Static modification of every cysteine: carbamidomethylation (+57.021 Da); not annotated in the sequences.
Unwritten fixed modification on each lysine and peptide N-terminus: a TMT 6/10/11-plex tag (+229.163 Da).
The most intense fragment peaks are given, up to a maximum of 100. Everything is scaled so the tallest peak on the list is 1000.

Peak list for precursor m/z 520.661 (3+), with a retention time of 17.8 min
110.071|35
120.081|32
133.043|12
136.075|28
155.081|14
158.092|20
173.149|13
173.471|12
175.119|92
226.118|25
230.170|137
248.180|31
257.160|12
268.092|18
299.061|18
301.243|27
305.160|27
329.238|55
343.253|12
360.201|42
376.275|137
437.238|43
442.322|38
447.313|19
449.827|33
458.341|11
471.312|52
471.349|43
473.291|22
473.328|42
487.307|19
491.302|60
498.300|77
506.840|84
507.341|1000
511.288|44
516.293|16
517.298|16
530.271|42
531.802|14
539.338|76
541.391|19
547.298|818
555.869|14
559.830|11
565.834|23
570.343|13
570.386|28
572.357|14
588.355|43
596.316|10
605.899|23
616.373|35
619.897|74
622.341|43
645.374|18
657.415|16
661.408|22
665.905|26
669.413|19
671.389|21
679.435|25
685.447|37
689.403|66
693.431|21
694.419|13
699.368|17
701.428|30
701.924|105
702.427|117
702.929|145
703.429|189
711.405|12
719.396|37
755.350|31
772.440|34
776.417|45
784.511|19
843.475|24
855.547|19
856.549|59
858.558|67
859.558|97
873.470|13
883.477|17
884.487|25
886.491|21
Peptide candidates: {"VIVKDPQFR": "99%"}
Modified residues: only the fixed ones
Molecular formula: C67[13C]8H124N16[15N]2O17
Monoisotopic mass: 1558.9601 Da
Matched intensity: 51%
Cleavages seen: 8 of 8
Residues whose order the peaks leave open: none
Annotation:
immonium F 120.081
y1-NH3 158.092
y1 175.119
int PQ 226.118
cleaved tag 230.170
a1 301.243
y2-NH3 305.160
b1 329.238
b2 442.322
b4++ 449.827
int KD 473.291
b5++ 507.341
y4-NH3 530.271
b3 541.391
y4 547.298
b6++ 555.869
y7++ 559.830
int KDP 570.343
int VKD 572.357
y8++ 616.373
b7++ 619.897
int VKDP 669.413
int IVKD 685.447
b8++ 693.431
Likely interfering peptide: SLGTTPGPMDK (3+), giving y1 376.275, b3 487.307, y2 491.302, b4 588.355, y3 622.341, b5 689.403, y4 719.396, y5 776.417, b7 843.475, y6 873.470

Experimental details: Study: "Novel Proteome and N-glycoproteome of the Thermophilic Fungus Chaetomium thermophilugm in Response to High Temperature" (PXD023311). Sampled organism(s): Thermochaetoides thermophila. The sample: strain: CGMCC 3.17990; material: mycelium; medium: CCM medium; time: 3 days growth; temperature: 30, 50 and 55 °C mixed in one TMT set; fraction: 6. For digestion, trypsin was used. Precursors were fragmented using HCD; instrument: Q Exactive Plus.